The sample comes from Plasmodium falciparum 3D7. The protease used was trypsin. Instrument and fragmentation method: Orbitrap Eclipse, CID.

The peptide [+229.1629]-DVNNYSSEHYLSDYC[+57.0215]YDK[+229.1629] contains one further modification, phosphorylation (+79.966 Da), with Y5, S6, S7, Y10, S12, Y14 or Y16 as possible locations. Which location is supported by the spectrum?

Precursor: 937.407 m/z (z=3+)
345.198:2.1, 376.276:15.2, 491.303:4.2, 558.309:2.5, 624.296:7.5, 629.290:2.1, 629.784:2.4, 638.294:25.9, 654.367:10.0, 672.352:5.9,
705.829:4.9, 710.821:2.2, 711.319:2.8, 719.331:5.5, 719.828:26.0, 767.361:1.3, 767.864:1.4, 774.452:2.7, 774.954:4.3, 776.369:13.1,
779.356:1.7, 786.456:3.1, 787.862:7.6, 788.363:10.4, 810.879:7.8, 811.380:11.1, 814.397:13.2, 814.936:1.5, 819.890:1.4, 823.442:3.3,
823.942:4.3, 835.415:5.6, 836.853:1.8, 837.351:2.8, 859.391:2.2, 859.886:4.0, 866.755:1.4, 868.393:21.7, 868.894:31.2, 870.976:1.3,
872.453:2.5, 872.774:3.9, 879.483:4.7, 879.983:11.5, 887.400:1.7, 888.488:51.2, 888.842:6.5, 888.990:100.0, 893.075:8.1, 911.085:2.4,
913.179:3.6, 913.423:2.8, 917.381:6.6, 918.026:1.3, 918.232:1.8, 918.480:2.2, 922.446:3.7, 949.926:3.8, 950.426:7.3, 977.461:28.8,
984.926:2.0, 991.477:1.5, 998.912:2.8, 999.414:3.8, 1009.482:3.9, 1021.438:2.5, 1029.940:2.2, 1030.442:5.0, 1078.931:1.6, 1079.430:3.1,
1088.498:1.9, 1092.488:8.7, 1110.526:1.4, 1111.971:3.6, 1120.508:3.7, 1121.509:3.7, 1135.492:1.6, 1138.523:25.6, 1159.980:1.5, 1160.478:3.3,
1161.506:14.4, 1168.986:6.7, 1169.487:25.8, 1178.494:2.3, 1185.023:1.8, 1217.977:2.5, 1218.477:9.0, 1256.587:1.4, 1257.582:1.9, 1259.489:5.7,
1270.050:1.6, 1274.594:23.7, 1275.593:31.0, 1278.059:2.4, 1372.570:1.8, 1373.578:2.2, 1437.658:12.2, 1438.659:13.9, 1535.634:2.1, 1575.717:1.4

When tested against b10++ at 719.828, b11++ at 776.369 and y7 at 1259.489, the placement at S12 holds and the placement at Y10 does not. The assignment to S12 agrees with b13++ at 917.381, y5 at 977.461 and y6 at 1092.488, while the assignment to Y14 does not. Ion(s) y3 at 654.367, y4 at 814.397 and y5 at 977.461: match for S12, no match for Y16. Result: site S12, [+229.1629]-DVNNYSSEHYLS[+79.9663]DYC[+57.0215]YDK[+229.1629].

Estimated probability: 99%
Explained peaks: 345.198 (b1), 376.276 (y1), 491.303 (y2), 558.309 (b3), 629.290 (b9-H2O++), 629.784 (b9-NH3++), 638.294 (b9++), 654.367 (y3), 672.352 (b4), 710.821 (b10-H2O++), 711.319 (b10-NH3++), 719.331 (y9-H3PO4++), 719.828 (b10++), 767.361 (b11-H2O++), 767.864 (b11-H2O++ 13C), 776.369 (b11++), 787.862 (y10-H3PO4++), 788.363 (y10-H3PO4++ 13C), 810.879 (b12-H3PO4++), 811.380 (b12-H3PO4++ 13C), 814.397 (y4), 835.415 (b5), 836.853 (y10++), 837.351 (y10++ 13C), 868.393 (b13-H3PO4++), 868.894 (b13-H3PO4++ 13C), 917.381 (b13++), 922.446 (b6), 949.926 (b14-H3PO4++), 950.426 (b14-H3PO4++ 13C), 977.461 (y5), 991.477 (b7-H2O), 998.912 (b14++), 999.414 (b14++ 13C), 1009.482 (b7), 1029.940 (b15-H3PO4++), 1030.442 (b15-H3PO4++ 13C), 1078.931 (b15++), 1079.430 (b15++ 13C), 1092.488 (y6), 1110.526 (a8), 1120.508 (b8-H2O), 1121.509 (b8-H2O 13C), 1138.523 (b8), 1161.506 (y7-H3PO4), 1168.986 (b17-H3PO4++), 1217.977 (b17++), 1257.582 (b9-H2O), 1259.489 (y7), 1274.594 (y8-H3PO4), 1275.593 (b9), 1372.570 (y8), 1373.578 (y8 13C), 1437.658 (y9-H3PO4), 1438.659 (y9-H3PO4 13C), 1535.634 (y9)